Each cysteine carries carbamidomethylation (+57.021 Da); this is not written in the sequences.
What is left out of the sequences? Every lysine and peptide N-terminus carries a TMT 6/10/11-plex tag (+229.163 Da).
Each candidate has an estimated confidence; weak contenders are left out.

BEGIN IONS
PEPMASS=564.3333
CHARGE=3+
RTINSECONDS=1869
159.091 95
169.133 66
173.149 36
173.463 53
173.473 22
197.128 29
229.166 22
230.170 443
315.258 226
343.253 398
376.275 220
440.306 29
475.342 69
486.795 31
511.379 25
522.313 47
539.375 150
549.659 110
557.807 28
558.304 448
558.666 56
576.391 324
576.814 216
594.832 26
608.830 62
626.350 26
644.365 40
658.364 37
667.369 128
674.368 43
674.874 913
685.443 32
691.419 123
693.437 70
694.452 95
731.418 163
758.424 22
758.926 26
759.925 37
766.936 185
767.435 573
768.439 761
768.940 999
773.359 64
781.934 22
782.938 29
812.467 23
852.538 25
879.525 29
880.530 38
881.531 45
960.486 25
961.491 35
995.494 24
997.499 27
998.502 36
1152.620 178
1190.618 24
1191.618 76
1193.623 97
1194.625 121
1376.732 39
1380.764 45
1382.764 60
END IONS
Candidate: LPVPGWVDTVK, carrying a sodium ion in place of a proton (+21.982 Da) at an undetermined site
Assignment confidence: fairly high, 90%
Neutral mass: 1689.978 Da
Fragment assignments: 159.091 = imm W | 230.170 = intact tag | 315.258 = a1 | 343.253 = b1 | 376.275 = y1 | 440.306 = b2 | 475.342 = y2 | 511.379 = a3 | 539.375 = b3 | 576.391 = y3 | 576.814 = y8^2 | 626.350 = y9^2 | 674.874 = y10^2 | 812.467 = y5 | 879.525 = b6 | 1152.620 = y8

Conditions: The sample was taken from Thermochaetoides thermophila. Sample details: strain: CGMCC 3.17990; material: mycelium; medium: CCM medium; time: 3 days growth; temperature: 30, 50 and 55 °C mixed in one TMT set; fraction: 1. The digesting enzyme was trypsin. MS/MS on Q Exactive Plus, fragmentation by HCD.